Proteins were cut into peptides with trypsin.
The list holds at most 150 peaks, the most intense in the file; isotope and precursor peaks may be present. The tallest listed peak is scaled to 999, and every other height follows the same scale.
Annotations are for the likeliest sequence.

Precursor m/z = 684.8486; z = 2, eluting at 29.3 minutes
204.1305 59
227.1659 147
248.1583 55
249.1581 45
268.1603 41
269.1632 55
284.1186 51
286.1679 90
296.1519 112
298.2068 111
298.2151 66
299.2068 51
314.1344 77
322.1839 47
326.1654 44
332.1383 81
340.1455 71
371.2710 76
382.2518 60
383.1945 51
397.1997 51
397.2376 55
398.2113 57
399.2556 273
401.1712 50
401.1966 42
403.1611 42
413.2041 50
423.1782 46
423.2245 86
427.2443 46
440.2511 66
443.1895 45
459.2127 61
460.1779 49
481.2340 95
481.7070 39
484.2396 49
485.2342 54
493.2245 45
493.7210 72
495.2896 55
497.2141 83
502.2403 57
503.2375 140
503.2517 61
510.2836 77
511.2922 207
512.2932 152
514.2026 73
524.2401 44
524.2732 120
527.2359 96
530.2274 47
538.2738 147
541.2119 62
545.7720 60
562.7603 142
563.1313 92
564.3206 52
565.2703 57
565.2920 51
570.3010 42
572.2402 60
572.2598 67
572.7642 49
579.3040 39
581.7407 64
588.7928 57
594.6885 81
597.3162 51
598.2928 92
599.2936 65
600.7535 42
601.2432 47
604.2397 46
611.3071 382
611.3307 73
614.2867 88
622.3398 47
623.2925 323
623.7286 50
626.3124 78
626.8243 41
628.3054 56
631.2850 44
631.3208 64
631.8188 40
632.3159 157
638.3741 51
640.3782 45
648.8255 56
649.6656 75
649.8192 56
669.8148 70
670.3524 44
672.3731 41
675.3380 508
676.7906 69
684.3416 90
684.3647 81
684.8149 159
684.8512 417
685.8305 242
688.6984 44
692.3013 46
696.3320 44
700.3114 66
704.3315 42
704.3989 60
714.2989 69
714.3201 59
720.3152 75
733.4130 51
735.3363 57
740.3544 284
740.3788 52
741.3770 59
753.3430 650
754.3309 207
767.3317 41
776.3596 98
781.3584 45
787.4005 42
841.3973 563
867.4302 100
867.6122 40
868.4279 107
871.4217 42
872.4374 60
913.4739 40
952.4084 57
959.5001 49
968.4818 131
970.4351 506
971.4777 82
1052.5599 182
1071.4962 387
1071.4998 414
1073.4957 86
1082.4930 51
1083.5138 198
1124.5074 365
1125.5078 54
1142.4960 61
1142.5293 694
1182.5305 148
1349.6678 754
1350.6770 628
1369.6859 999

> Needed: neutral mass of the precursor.
Using (m/z − 1.00728) × 2, the mass is 1367.683 Da.

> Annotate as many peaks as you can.
mz,ion
322.18,y2 +FR
423.22,y3 +T
524.27,y4 +T
611.31,y5 +S
740.35,y6 +E
841.40,y7 +T
970.44,y8 +E
1071.50,y9 +T
1142.53,y10 +A
628.31,y11^2 +L
298.22,b3 +LLA
399.26,b4 +T
527.24,y9-H2O^2
1124.51,y10-H2O
562.76,y10-H2O^2
510.28,b5-H2O
611.33,b6-H2O
740.38,b7-H2O
684.85,parent^2
1125.51,y10-H2O isotope

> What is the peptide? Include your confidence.
LLATETESTTFR
How sure: 99%
Could also be: none in contention

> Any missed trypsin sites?
Count: 0.

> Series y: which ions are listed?
y2, y3, y4, y5, y6, y7, y8, y9, y10 and y11.

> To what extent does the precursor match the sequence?
Computed m/z 684.8539, giving -7.7 ppm error.

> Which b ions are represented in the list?
b3 and b4.